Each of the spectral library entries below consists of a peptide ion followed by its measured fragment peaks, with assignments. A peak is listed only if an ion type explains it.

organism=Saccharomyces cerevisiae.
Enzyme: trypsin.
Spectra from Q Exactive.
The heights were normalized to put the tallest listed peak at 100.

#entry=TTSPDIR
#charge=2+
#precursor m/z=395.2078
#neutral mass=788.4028
MZ, Height, Annotation
60.0449, 7, imm. S
70.0656, 18, imm. P
74.0604, 21, a(1)
86.0966, 45, imm. L/I
88.0395, 12, imm. D
157.1077, 3, y(1)-H2O
175.1055, 29, a(2)
175.1207, 13, y(1)
185.0913, 28, b(2)-H2O
203.1017, 20, b(2)
250.6434, 18, y(4) 2+
272.1222, 7, b(3)-H2O
285.1542, 6, y(5)-H2O 2+
288.2018, 100, y(2)
300.1184, 3, internal-SPD
403.2278, 8, y(3)
500.2802, 26, y(4)
587.3119, 42, y(5)
688.3553, 7, y(6)
Estimated probability: 99%

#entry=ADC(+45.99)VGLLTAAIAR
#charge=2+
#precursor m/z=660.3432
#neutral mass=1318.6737
MZ, Height, Annotation
159.0769, 7, a(2)
175.1189, 21, y(1)
187.0708, 27, b(2)
336.0669, 29, b(3)
430.2720, 6, y(4)
501.3108, 18, y(5)
602.3604, 52, y(6)
715.4458, 67, y(7)
828.5352, 16, y(8)
885.5508, 100, y(9)
984.6151, 6, y(10)
Estimated probability: 99%

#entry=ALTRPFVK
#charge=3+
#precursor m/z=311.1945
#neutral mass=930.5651
MZ, Height, Annotation
70.0655, 23, imm. P
72.0811, 27, imm. V
74.0603, 3, y(1) 2+
84.0810, 28, imm. K-NH3
86.0966, 100, imm. L/I
120.0805, 6, imm. F
129.1017, 28, y(1)-H2O
130.0857, 20, y(1)-NH3
147.1121, 20, y(1)
157.1328, 38, a(2)
167.1168, 2, b(2)-H2O
185.1278, 4, b(2)
197.1279, 4, y(3) 2+
246.1795, 3, y(2)
258.1562, 2, internal-TR
355.2071, 5, internal-TRP
374.2280, 12, y(6) 2+
430.7672, 2, y(7) 2+
490.3013, 2, y(4)
502.2737, 11, internal-TRPF
Estimated probability: 99%

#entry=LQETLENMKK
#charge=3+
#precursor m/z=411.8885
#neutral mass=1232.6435
MZ, Height, Annotation
86.0967, 100, imm. L/I
101.0710, 4, imm. Q
102.0552, 10, imm. E
129.1020, 31, y(1)-H2O
130.0861, 10, y(1)-NH3
147.1123, 15, y(1)
187.1438, 7, internal-TL-CO
215.1385, 2, internal-TL
225.1224, 6, b(2)-NH3
240.0967, 4, internal-QE-H2O
242.1493, 9, b(2)
244.0908, 4, internal-EN
258.1076, 4, internal-QE
260.1426, 4, internal-MK
275.2064, 8, y(2)
406.2455, 4, y(3)
455.2121, 4, b(4)-NH3
472.2350, 2, b(4)
487.7499, 5, y(8)-H2O 2+
503.2687, 2, y(4)-NH3
520.2874, 9, y(4)
551.7792, 5, y(9)-H2O 2+
552.2729, 6, y(9)-NH3 2+
631.3216, 7, y(5)-H2O
649.3406, 19, y(5)
762.4197, 7, y(6)
863.4695, 7, y(7)
Estimated probability: 99%

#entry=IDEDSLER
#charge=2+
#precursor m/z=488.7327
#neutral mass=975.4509
MZ, Height, Annotation
84.0446, 4, imm. E-H2O
86.0967, 100, imm. L/I
102.0551, 2, imm. E
175.1189, 6, y(1)
201.1230, 11, a(2)
217.0804, 1, internal-DE-CO
229.1174, 12, b(2)
245.0760, 2, internal-DE
417.2436, 1, y(3)
504.2761, 16, y(4)
619.3002, 11, y(5)
730.3361, 3, y(6)-H2O
748.3451, 20, y(6)
863.3687, 28, y(7)
Estimated probability: 99%

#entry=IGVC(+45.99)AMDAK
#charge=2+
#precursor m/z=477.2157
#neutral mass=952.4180
MZ, Height, Annotation
72.0812, 53, imm. V
84.0810, 10, imm. K-NH3
86.0967, 100, imm. L/I
104.0528, 6, imm. M
129.1019, 17, y(1)-H2O
130.0859, 4, y(1)-NH3
143.1176, 5, a(2)
147.1123, 11, y(1)
157.0966, 2, internal-GV
171.1122, 12, b(2)
200.1383, 2, y(2)-H2O
201.1224, 3, y(2)-NH3
218.1491, 12, y(2)
221.0396, 2, internal-C(+45.99)A
306.0949, 2, internal-GVC(+45.99)
333.1752, 6, y(3)
377.1301, 3, internal-GVC(+45.99)A
464.2187, 5, y(4)
467.1065, 3, internal-C(+45.99)AMD
535.2524, 8, y(5)
684.2490, 15, y(6)
783.3135, 4, y(7)
840.3362, 16, y(8)
Estimated probability: 99%